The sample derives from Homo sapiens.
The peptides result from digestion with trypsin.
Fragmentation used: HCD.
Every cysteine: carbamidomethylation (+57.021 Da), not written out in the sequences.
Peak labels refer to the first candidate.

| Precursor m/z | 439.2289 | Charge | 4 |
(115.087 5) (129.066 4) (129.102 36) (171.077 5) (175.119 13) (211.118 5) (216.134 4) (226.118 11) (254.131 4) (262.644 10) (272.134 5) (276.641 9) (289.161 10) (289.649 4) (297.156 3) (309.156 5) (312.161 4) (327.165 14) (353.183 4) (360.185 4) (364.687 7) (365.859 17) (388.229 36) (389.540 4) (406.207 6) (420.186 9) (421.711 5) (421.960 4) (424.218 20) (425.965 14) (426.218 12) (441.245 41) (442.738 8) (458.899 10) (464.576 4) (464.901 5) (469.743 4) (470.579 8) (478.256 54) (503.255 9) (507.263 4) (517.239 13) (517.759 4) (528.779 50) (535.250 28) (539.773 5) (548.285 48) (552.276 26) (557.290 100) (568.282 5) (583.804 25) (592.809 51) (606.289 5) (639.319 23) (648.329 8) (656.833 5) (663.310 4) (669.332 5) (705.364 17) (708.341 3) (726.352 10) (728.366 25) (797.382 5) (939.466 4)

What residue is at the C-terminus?
The residue is arginine (R).

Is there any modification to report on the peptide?
No, there is none to report.

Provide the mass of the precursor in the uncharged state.
Using (m/z − 1.00728) × 4, the mass is 1752.886 Da.

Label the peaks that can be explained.
y1+ 175.119
y2+ 289.161
y3+ 388.229
y4+ 503.255
y6+ 728.366
y6++ 364.687
y7++ 442.738
y8++ 478.256
y9++ 528.779
y10++ 557.290
y11++ 592.809
y12++ 656.833
y13++ 705.364
y13+++ 470.579
y13++++ 353.183
y2-NH3+ 272.134
y8-NH3++ 469.743
y10-H2O++ 548.285
y11-H2O++ 583.804
y12-NH3++ 648.329
b3-H2O+ 327.165
b4-H2O+ 424.218
b5-H2O+ 552.276
b5-H2O++ 276.641
b6-H2O++ 312.161
int(AG) 129.066
int(SK) 216.134
int(PQ) 226.118
int(PQA) 297.156
int(SKPQ) 441.245

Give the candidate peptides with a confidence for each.
ESKPQAGTARPQDVNR (prob. 99%)